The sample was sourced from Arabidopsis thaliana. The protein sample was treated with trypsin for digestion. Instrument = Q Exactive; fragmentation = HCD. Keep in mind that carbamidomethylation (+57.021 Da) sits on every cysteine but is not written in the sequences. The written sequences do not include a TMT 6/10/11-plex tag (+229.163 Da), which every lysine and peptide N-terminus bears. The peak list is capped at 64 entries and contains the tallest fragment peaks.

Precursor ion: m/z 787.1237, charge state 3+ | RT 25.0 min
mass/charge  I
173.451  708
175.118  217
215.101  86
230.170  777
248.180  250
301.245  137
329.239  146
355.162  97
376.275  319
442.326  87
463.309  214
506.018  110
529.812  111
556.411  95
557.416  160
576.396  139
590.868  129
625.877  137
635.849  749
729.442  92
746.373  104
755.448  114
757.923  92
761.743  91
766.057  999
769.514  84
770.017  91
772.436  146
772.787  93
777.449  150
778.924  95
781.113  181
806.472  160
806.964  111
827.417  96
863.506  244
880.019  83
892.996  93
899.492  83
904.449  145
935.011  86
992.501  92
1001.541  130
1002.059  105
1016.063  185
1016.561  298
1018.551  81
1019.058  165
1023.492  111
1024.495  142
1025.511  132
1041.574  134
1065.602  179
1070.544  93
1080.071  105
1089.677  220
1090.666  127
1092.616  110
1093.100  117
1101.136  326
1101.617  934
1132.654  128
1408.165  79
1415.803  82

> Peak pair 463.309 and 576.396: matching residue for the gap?
For a gap of 113.087, the match is leucine or isoleucine (L/I), with residue mass 113.084.

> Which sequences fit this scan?
VGQSLSTRPDIIGTEISK
Estimated confidence: high, 99%

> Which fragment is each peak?
230.170  cleaved tag
301.245  a1
329.239  b1
376.275  y1
463.309  y2
529.812  b8^2
576.396  y3
635.849  b10^2
729.442  y11^2
777.449  b13^2
781.113  precursor-H2O^3
806.472  y5
863.506  y6
880.019  y14^2
1016.063  y17^2
1016.561  y17^2 13C
1041.574  b8-NH3
1089.677  y8

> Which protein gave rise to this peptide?
ATATH8 (AXX17_At2g36090, A0A178VYB3), residues 249 to 266 (shared; other genes: 3).